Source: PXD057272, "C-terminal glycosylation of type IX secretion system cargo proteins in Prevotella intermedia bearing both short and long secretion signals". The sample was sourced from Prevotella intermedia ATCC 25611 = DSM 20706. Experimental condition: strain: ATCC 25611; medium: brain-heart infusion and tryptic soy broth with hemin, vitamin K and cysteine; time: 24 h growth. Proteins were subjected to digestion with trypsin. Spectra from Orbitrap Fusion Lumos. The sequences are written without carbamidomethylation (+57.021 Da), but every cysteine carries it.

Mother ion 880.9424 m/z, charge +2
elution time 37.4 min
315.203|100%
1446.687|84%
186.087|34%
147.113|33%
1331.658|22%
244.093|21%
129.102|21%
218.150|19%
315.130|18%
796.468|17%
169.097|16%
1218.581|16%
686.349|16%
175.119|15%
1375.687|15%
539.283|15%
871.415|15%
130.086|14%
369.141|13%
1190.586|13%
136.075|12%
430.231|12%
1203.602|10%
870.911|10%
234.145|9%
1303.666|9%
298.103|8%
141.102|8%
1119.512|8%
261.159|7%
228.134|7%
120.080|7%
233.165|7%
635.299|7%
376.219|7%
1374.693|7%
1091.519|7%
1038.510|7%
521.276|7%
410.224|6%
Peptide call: DQYEDLRAAGVIDPAK - 0.90
Modifications: none
Formula: C76H121N21O27
Calculated mass: 1759.8741 Da
Mass error: -2.2 ppm
Backbone bonds with an ion: 7 of 15
Measured neutral mass: 1759.870 Da
Residues whose order the peaks leave open: D1-Q2, Y3-G10
Assigned peaks: 315.203 -> y3, 1446.687 -> b13, 147.113 -> y1, 1331.658 -> b12, 244.093 -> b2, 129.102 -> y1-H2O, 218.150 -> y2, 169.097 -> int PA, 1218.581 -> b11, 130.086 -> y1-NH3, 1190.586 -> a11, 136.075 -> imm. Y, 430.231 -> y4, 1303.666 -> a12, 141.102 -> int PA-CO, 1119.512 -> b10, 228.134 -> int AGV, 1091.519 -> a10